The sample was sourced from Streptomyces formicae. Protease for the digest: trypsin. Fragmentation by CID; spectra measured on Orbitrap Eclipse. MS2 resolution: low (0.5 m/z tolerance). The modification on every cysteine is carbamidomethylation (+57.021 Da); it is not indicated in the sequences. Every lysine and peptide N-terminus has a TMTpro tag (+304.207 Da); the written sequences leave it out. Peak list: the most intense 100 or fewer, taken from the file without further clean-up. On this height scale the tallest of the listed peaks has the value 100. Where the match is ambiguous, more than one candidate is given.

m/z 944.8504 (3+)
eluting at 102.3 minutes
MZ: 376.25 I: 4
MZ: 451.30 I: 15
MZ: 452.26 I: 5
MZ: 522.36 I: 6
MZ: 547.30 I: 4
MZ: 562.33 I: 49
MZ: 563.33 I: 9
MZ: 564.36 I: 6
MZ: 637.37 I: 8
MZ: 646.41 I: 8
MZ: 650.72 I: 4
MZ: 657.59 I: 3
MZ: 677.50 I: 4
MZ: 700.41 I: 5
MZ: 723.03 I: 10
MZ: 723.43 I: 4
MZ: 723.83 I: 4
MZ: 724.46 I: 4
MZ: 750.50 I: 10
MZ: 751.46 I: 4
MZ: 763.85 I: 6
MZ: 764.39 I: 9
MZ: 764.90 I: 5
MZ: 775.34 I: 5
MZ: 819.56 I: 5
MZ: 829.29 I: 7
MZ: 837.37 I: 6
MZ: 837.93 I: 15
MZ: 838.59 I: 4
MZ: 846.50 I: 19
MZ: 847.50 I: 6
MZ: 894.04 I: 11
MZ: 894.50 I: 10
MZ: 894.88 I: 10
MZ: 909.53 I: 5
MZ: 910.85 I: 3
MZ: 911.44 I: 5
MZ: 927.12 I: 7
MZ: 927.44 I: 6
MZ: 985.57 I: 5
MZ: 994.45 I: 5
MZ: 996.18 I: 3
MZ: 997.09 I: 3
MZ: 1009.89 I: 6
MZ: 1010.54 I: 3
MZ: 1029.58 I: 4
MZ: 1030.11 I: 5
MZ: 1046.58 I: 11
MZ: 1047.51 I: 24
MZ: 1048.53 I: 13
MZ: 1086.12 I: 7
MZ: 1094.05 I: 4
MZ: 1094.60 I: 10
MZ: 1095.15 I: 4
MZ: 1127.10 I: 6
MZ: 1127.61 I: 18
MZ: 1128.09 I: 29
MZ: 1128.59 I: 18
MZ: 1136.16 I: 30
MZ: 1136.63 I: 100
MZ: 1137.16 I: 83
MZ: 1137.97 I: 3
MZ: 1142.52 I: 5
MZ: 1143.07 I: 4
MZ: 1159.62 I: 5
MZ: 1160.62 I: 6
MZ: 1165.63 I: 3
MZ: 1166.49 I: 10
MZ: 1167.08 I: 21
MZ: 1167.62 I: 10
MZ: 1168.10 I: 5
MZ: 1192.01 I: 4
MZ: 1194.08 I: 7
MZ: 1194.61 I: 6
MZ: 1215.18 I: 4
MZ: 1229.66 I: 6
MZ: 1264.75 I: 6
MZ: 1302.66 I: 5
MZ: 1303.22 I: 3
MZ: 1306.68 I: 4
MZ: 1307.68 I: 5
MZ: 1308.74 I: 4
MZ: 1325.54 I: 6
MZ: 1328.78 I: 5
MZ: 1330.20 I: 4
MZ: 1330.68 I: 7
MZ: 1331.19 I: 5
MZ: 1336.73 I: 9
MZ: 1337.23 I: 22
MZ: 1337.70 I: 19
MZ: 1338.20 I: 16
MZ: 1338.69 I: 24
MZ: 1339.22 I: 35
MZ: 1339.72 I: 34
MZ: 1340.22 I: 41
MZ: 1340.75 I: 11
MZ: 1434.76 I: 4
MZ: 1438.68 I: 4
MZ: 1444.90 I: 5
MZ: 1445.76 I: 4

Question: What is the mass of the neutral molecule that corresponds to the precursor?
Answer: 2831.529 Da, where the mass equals 3 times (m/z − 1.00728).

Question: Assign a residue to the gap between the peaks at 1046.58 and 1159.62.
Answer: The spacing comes out at 113.04. That corresponds to leucine or isoleucine (L/I), residue mass 113.08.

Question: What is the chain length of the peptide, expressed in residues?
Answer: Residues: 23.

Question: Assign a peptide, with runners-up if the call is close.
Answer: {"AADQRPLNEVQFLTVAEVAAVMR": "almost certain"}

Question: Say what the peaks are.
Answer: 376.25 = b1, 547.30 = y5, 562.33 = b3, 563.33 = b3 13C, 646.41 = y6, 764.39 = b11++, 775.34 = y7, 837.93 = b12++, 846.50 = y8 or b5, 894.04 = b13++, 1046.58 = y10, 1136.16 = y20++, 1159.62 = y11, 1306.68 = y12, 1434.76 = y13

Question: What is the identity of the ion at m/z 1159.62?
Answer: Ion: y11. m/z: 1159.62. Corresponds to the last 11 residues (LTVAEVAAVMR), charge 1+.